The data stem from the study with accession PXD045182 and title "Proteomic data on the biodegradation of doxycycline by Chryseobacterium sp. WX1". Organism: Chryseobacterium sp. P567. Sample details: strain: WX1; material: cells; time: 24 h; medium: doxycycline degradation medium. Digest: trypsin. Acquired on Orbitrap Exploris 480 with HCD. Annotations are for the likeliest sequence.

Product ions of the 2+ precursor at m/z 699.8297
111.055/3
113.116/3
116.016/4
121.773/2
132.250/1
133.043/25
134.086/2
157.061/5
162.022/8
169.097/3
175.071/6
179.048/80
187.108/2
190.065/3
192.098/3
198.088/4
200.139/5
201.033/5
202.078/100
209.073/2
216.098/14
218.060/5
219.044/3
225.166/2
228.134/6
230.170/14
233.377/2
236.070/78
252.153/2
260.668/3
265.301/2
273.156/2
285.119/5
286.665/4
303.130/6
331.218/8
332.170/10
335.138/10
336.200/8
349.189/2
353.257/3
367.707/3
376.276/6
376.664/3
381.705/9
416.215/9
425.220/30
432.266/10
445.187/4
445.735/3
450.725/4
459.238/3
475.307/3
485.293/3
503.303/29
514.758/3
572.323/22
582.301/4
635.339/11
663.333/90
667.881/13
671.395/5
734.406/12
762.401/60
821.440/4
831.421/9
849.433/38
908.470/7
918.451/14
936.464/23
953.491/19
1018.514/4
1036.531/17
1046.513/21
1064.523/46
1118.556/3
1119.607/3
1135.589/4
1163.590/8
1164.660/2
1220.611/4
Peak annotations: 179.048 = y1 +C[Carbamidomethyl] | 236.070 = y2 +G | 335.138 = y3 +V | 331.218 = b1 +[TMT6plex]-T | 432.266 = b2 +T | 503.303 = b3 +A | 663.333 = b4 +C[Carbamidomethyl] | 762.401 = b5 +V | 849.433 = b6 +S | 936.464 = b7 +S | 1064.523 = b8 +Q | 1163.590 = b9 +V | 1220.611 = b10 +G | 218.060 = y2-H2O | 445.187 = y4-H2O | 485.293 = b3-H2O | 831.421 = b6-H2O | 918.451 = b7-H2O | 1046.513 = b8-H2O | 475.307 = a3 | 635.339 = a4 | 734.406 = a5 | 821.440 = a6 | 908.470 = a7 | 1036.531 = a8 | 157.061 = internal-SS-H2O | 169.097 = internal-VS-H2O | 175.071 = internal-SS | 187.108 = internal-VS | 198.088 = internal-SQ-H2O | 200.139 = internal-QV-CO | 216.098 = internal-SQ | 228.134 = internal-QV | 285.119 = internal-SSQ-H2O | 303.130 = internal-SSQ | 133.043 = immonium C(cam) | 230.170 = intact tag
Leading candidate: [TMT6plex]-TTAC[Carbamidomethyl]VSSQVGC[Carbamidomethyl]
Posterior probability: 0.99
Modified residues: a TMT 6/10/11-plex tag on the N-terminus, carbamidomethylation on C4 and carbamidomethylation on C11
Formula: C52[13C]4H96N15[15N]O21S2
Calculated mass: 1397.6482 Da
Share of listed intensity explained: 67%
Cleavages seen: 10 of 10
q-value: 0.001
Peptide ends: one end was not made by the enzyme